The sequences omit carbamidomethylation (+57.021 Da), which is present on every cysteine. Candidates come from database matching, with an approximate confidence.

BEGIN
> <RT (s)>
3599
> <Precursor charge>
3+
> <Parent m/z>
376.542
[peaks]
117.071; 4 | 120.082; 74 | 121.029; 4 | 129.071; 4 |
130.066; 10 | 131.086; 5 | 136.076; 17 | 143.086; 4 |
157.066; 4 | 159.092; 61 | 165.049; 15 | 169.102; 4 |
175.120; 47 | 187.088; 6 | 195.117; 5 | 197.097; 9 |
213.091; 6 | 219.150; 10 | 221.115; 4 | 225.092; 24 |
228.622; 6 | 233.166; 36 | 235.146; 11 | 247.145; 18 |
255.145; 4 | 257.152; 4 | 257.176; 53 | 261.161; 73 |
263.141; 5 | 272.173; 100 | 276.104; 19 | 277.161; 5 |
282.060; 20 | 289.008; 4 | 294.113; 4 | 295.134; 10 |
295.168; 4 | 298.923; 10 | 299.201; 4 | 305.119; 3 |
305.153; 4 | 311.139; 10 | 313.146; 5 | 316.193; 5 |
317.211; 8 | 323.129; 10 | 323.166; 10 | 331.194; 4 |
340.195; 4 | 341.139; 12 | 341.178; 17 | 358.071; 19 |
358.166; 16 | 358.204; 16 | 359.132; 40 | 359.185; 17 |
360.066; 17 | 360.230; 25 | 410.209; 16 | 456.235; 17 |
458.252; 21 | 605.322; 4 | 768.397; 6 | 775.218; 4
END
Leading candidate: IFVYFWPR, 99%
Modifications: none; Formula: C60H78N12O10; Protein: Ectonucleoside triphosphate diphosphohydrolase 7 (ENTPD7, Q9NQZ7); Organism: Homo sapiens; Residues whose order the peaks leave open: I1-F2
Ions assigned: 272.173 y2, 120.082 Imm-F, 261.161 b2, 159.092 Imm-W, 175.120 y1, 233.166 a2, 360.230 b3, 458.252 y3, 247.145 FV internal, 136.076 Imm-Y, 410.209 FVY internal, 235.146 VY-CO internal, 219.150 FV-CO internal, 311.139 YF internal, 263.141 VY internal, 255.145 y2-NH3, 221.115 y3-NH3^2+, 605.322 y4

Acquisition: The biological source of the sample is Homo sapiens. The sample was digested using trypsin. Fragmented using HCD.